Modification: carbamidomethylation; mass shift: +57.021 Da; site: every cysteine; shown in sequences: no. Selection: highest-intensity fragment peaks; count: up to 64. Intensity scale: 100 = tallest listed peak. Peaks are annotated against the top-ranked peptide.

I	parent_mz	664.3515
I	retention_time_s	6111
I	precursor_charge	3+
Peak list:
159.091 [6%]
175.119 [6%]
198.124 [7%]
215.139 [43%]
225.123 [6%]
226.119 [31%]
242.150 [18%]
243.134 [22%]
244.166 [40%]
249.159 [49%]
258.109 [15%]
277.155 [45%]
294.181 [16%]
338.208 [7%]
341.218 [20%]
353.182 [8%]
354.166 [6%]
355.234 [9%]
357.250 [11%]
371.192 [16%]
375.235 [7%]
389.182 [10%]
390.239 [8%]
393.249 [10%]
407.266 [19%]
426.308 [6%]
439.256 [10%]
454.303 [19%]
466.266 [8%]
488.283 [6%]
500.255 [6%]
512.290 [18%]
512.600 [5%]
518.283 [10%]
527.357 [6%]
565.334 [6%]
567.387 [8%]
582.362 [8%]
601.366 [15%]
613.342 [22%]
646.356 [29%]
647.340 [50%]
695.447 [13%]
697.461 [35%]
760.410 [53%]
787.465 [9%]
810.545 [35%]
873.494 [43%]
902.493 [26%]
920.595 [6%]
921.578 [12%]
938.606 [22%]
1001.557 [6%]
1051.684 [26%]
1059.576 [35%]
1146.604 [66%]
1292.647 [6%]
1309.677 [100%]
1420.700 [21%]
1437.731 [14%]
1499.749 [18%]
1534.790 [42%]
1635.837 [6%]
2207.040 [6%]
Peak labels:
mz,ion
175.119,y1 +R
375.235,y3 +LS
512.290,y4 +H
613.342,y5 +T
760.410,y6 +F
873.494,y7 +L
1059.576,y8 +W
1146.604,y9 +S
1309.677,y10 +Y
1437.731,y11 +Q
1534.790,y12 +P
1635.837,y13 +T
243.134,b2 +EL
1292.647,y10-NH3
1420.700,y11-NH3
225.123,b2-H2O
338.208,b3-H2O
439.256,b4-H2O
215.139,a2
198.124,int. PQ-CO
226.119,int. PQ
389.182,int. PQY
159.091,Imm-W
Sequences that fit:
1. ELLTPQYSWLFTHLSR: 99%
Modifications: none | Chemical formula: C94H139N23O25 | Theoretical neutral mass: 1990.0312 Da | Share of listed intensity explained: 46% | Cleavages seen: 13 of 15 | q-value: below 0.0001 | Measured neutral mass: 1990.033 Da | Residues the ladder does not order: E1-L2, L14-S15
Looks chimeric with: YLLQLGIAVIPK, 2+, precursor 664.42. Ions: y2 244.166, b2 277.155, y3 357.250, b3 390.239, y5 527.357, y7 697.461, y8 810.545, y9 938.606, y10 1051.684

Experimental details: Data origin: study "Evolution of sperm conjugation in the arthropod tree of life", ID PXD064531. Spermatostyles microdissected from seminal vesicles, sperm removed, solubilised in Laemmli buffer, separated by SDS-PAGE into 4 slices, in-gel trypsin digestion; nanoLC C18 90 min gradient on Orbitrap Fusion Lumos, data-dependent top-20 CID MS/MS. Recorded for this sample: organism: Cuerna striata; material: spermatostyles (pooled from several males); extract: SDS-PAGE gel slice, in-gel tryptic digest; fraction: gel slice 3. Digestion enzyme: trypsin. Instrument | Orbitrap Fusion Lumos.